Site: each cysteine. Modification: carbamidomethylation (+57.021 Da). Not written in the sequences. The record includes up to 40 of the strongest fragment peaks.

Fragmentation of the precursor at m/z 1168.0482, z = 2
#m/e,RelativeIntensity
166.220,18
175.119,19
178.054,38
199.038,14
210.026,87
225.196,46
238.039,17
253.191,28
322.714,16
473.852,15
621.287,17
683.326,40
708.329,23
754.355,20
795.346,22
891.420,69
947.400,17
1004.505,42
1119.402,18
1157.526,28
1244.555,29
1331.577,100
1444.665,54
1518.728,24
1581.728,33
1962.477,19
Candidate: (+26.02)-LLEGEDAHLSSSQFSSGSQSSR (90%)
PTMs: an acetaldehyde adduct on the N-terminus; Precursor mass error: +4.0 ppm; Matched intensity: 64%; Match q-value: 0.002; Protein match: Keratin, type I cytoskeletal 14 (KRT14, P02533); Precursor neutral mass: 2334.082 Da; Residues the ladder does not order: L1-L2, E3-D6, S12-S15, G17-S21
Assignments: 1331.577 (y13), 891.420 (b8), 1444.665 (y14), 225.196 (a2), 1004.505 (b9), 683.326 (b6), 1581.728 (y15), 1244.555 (y12), 1157.526 (y11), 253.191 (b2), 708.329 (y7), 754.355 (b7), 175.119 (y1), 621.287 (y6)

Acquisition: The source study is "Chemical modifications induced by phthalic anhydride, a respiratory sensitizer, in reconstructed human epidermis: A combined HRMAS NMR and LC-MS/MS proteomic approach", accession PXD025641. Sample organism: Homo sapiens. Enzyme used for proteolysis: trypsin. Analysis was carried out on Q Exactive HF.